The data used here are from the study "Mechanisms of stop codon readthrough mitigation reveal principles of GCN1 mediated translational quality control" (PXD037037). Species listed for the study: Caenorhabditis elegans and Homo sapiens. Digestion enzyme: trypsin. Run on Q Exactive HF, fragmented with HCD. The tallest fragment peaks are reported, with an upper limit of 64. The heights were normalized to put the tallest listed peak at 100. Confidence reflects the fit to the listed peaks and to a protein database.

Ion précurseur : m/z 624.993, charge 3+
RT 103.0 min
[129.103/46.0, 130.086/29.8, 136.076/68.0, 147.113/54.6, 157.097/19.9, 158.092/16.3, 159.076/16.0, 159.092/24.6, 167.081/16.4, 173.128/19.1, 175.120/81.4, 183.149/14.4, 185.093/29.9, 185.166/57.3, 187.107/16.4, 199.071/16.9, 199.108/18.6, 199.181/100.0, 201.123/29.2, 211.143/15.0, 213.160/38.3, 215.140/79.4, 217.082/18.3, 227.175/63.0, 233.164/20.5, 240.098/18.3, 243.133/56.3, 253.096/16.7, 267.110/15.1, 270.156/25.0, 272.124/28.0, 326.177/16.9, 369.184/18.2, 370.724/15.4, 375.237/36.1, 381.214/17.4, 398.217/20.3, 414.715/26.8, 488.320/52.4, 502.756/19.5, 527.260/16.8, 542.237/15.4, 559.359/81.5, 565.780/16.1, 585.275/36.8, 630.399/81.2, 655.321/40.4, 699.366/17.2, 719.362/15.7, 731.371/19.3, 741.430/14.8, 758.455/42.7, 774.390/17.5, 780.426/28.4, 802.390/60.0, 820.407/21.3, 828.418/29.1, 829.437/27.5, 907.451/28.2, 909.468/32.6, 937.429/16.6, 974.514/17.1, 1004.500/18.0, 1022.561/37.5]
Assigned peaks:
175.120  y1
375.237  y3
488.320  y4
559.359  y5
630.399  y6
758.455  y7
974.514  y9
398.217  b3
527.260  b4
655.321  b5
802.390  b6
158.092  y1-NH3
741.430  y7-NH3
370.724  y7-H2O^2
233.164  a2
774.390  a6
542.237  int. FHEQ
Best hit: IFHEQFPSEQAALTVR
Confidence: almost certain
Not ruled out: none in contention
PTMs: none | Chemical formula: C85H129N23O25 | Cleavages seen: 11 of 15 | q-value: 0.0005 | Observed mass: 1871.957 Da | Stretches of unproven order: I1-H3, S8-E9, T14-V15